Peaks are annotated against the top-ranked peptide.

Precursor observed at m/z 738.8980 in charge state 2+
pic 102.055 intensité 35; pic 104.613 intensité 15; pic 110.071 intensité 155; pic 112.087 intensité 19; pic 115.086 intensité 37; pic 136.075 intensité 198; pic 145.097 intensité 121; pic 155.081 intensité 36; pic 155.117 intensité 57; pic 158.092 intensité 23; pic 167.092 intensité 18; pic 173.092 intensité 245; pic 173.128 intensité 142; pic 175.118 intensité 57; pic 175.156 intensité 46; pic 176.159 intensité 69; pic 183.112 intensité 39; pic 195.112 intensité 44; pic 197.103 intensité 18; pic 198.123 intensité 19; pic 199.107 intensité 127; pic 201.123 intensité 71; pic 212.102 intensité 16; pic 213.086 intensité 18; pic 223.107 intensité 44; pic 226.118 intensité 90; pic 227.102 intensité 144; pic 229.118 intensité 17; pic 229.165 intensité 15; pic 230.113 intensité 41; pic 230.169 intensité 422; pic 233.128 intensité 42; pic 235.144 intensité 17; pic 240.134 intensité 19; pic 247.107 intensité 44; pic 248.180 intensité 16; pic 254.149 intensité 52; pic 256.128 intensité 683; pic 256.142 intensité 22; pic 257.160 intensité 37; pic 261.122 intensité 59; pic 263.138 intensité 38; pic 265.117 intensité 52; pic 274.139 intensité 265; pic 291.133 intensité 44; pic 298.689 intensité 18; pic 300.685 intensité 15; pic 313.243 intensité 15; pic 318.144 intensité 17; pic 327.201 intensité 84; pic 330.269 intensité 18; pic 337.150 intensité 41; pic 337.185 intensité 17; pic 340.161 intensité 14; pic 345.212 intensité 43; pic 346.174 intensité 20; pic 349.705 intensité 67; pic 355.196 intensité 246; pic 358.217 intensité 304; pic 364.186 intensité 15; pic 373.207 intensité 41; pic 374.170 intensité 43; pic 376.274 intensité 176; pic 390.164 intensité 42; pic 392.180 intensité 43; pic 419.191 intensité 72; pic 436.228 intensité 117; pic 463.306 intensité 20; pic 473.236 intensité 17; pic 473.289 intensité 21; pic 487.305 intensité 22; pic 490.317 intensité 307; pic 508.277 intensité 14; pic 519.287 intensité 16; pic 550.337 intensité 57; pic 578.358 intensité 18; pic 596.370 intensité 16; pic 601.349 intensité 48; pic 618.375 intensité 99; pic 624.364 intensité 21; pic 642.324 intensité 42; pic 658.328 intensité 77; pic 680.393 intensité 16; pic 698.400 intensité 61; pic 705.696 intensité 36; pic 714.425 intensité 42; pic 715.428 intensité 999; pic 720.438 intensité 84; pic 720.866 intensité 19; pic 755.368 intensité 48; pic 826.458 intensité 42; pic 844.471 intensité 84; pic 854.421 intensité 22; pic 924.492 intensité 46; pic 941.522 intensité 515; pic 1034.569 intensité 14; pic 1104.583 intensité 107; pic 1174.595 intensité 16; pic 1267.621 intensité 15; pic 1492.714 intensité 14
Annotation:
imm E 102.055
imm Y 136.075
a2+ 145.097
b2-H2O+ 155.081
b2+ 173.092
int. TV-CO 173.128
int. TV-H2O 183.112
int. PQ-CO 198.123
int. PE-CO 199.107
int. TV 201.123
int. PQ 226.118
int. PE 227.102
tag ion 230.169
int. YP-CO 233.128
int. VY-CO 235.144
b3-H2O+ 256.128
int. YP 261.122
int. VY 263.138
b3+ 274.139
int. PQN 340.161
a4+ 345.212
int. TVY-H2O 346.174
b4-H2O+ 355.196
int. TVY 364.186
b4+ 373.207
y1+ 376.274
int. YPE 390.164
y2-NH3+ 473.289
y2+ 490.317
y3-NH3+ 601.349
y3+ 618.375
y4-NH3+ 698.400
y4+ 715.428
y5-H2O+ 826.458
y5+ 844.471
y6-NH3+ 924.492
y6+ 941.522
y7+ 1104.583
Candidate: TATVYPEPQNK(tmt) (99%)
Mods: a TMT 6/10/11-plex tag on K11; Chemical formula: C63[13C]4H106N15[15N]O21; Calculated mass: 1475.7823 Da; Precursor error: -0.6 ppm; Intensity explained: 69%; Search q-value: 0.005; Protein match: NADP-dependent malic enzyme (ME1, P48163); Location: 526-536; Protein's organism: Homo sapiens; Observed mass: 1475.781 Da

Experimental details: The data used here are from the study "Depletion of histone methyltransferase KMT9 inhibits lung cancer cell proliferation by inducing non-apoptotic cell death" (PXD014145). Taxon: Homo sapiens. Conditions of this sample: strain: A549; material: cells; time: 3 days after transfection; medium: DMEM with 10% fetal calf serum; mixed conditions: siControl and siKMT9alpha knock-down, 4 replicates each. Proteins were cut into peptides with trypsin. Measured on Q Exactive (HCD).